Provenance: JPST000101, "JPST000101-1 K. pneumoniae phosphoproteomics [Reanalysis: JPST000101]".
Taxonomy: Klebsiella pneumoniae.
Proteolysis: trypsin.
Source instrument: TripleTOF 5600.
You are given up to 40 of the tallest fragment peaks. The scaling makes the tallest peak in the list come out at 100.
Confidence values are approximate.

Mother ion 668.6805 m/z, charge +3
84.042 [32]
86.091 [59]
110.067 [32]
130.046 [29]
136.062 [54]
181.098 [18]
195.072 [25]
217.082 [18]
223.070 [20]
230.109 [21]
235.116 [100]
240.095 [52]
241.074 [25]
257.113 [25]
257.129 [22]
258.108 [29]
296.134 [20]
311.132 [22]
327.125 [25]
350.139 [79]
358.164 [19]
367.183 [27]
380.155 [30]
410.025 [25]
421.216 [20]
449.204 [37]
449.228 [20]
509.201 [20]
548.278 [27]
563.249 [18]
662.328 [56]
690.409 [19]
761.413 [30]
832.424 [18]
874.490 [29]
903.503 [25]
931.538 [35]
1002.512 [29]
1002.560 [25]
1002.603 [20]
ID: GGVPHDVVLGAIADTQQAQQ (60%)
Fragment matches: 662.328 b7; 258.108 y2-NH3; 874.490 b9; 1002.512 precursor++; 563.249 b6